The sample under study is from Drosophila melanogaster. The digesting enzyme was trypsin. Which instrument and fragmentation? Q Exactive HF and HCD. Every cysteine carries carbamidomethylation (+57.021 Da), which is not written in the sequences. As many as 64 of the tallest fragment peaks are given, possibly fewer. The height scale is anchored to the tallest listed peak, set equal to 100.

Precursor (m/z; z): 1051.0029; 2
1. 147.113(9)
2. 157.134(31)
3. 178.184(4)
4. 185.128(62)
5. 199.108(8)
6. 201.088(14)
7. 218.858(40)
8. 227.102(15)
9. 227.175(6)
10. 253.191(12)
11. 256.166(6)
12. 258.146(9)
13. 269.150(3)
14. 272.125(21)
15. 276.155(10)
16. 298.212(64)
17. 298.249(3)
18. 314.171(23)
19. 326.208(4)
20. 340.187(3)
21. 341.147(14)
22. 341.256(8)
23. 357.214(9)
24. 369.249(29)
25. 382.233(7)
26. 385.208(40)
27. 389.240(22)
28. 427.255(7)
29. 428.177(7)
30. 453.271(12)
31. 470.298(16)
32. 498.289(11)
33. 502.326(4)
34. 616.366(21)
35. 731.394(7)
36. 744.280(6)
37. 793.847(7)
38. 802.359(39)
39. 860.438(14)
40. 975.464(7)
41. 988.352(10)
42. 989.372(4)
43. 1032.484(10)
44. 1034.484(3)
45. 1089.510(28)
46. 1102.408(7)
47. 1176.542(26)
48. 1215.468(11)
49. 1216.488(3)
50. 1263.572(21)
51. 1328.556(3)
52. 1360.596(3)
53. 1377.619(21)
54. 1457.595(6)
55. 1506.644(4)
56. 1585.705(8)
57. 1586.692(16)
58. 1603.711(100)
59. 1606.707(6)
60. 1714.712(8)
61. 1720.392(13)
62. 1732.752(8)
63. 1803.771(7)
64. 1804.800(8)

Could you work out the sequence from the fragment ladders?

For the precursor at m/z 1051.0029 in charge state 2+, the neutral mass is 2099.991 Da.

y ions: C-terminus first, starting mass water plus a proton (19.018):
y1 147.113: +128.095 = K
y2 276.155: +129.042 = E
y3 389.240: +113.085 = L/I
y4 502.326: +113.086 = L/I
y5 616.366: +114.040 = N
y6 731.394: +115.028 = D
y7 860.438: +129.044 = E
y8 975.464: +115.026 = D
y9 1032.484: +57.020 = G
y10 1089.510: +57.026 = G
y11 1176.542: +87.032 = S
y12 1263.572: +87.030 = S
y13 1377.619: +114.047 = N
y14 1506.644: +129.025 = E
y15 1603.711: +97.067 = P
y16 1732.752: +129.041 = E
Step from the final y ion to the whole peptide (MH+): 368.25 = a gap of unknown composition

b ladder, read from the N-terminal end, beginning with a proton (1.007):
b2 185.128: +184.121 = maybe A + L/I; order not shown
b3 298.212: +113.084 = L/I
b4 369.249: +71.037 = A
b5 498.289: +129.040 = E

The steps fix {184.121}LAEPENSSGGDEDNLLEK, where a mass stands for residues that they leave open. I and L are not distinguished.

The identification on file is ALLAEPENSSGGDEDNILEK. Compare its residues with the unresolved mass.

AL accounts for the 184.121 gap (calc. 184.121).
The whole peptide comes to 2099.986 Da, against 2099.991 measured.

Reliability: near certain, 99%
Ion assignments: y1 (147.113); a2 (157.134); b2 (185.128); EP-CO internal (199.108); AE internal (201.088); EP internal (227.102); LL internal (227.175); y2-H2O (258.146); y2 (276.155); b3 (298.212); LAE internal (314.171); PEN internal (341.147); a4 (341.256); b4 (369.249); y3 (389.240); LLAE internal (427.255); PENS internal (428.177); a5 (470.298); b5 (498.289); y4 (502.326); y5 (616.366); y6 (731.394); y15-NH3^2 (793.847); y15^2 (802.359); y7 (860.438); y8 (975.464); y9 (1032.484); y10 (1089.510); y11 (1176.542); y12 (1263.572); y13-NH3 (1360.596); y13 (1377.619); y14 (1506.644); y15-H2O (1585.705); y15-NH3 (1586.692); y15 (1603.711); y16 (1732.752)